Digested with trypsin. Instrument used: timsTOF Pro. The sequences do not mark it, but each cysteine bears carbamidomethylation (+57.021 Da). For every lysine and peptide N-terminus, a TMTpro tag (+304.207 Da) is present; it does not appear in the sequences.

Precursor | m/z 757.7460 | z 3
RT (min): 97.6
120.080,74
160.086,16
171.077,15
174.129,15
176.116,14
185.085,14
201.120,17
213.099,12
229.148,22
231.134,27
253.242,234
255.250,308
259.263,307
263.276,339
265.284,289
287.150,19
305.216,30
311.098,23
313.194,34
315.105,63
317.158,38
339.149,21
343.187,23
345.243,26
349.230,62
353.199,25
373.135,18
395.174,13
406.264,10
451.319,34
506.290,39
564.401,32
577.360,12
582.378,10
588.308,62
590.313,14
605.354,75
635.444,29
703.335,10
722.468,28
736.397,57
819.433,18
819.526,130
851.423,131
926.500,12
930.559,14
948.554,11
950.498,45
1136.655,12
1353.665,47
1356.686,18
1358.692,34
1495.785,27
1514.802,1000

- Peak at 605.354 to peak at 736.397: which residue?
  gap=131.043; residue=methionine (M); residue mass=131.040

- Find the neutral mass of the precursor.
  In daltons, 2270.216, from (m/z − 1.00728) × 3.

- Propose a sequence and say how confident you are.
  - SNVMDVQGSTEPSAIK 0.99

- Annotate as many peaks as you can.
    305.216 cleaved tag
  451.319 y1
  506.290 b2
  564.401 y2
  577.360 a3
  605.354 b3
  635.444 y3
  722.468 y4
  736.397 b4
  819.526 y5
  851.423 b5
  930.559 y6-H2O
  948.554 y6
  950.498 b6
  1136.655 y8

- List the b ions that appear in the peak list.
  b2, b3, b4, b5 and b6.

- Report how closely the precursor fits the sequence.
  Theory gives m/z 757.7431; the error is then +3.9 ppm.